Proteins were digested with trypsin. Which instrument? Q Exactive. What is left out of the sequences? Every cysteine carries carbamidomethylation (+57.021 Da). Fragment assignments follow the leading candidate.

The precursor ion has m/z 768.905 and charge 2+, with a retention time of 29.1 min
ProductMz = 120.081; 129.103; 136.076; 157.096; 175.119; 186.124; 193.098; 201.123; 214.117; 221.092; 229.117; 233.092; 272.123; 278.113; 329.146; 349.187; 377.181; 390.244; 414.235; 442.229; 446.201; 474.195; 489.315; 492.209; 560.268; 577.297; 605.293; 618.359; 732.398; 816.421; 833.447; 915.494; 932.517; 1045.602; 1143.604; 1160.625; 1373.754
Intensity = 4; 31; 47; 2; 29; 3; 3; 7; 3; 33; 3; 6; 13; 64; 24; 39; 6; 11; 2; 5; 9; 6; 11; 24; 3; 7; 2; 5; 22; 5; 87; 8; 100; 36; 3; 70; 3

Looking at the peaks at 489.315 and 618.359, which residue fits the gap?
The distance between the peaks is 129.044, which fits the residue mass of glutamate (E), 129.043.

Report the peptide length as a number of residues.
The peptide is 14 residues long.

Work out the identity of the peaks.
ion	m/z
y8	932.517
y7	833.447
y10	1160.625
b3	278.113
imm Y	136.076
a4	349.187
y9	1045.602
b2	221.092
int GV-CO	129.103
y1	175.119
b5	492.209
int GGVD	329.146
y6	732.398
int GVD	272.123
y4	489.315
y3	390.244
y8-NH3	915.494
a6	577.297
int VT	201.123
b5-H2O	474.195
b4	377.181
y7-NH3	816.421
y5	618.359
y10-NH3	1143.604
a2	193.098
int GGV	214.117
int DI	229.117
b6	605.293
int GV	157.096

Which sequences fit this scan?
{"YGGVDIVTNEVSKR": "almost certain, 99%"}

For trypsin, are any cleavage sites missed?
1 left uncut: after K13.

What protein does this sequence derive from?
Heat shock protein (LMXM_18_1370, E9ARS1), residues 20 to 33.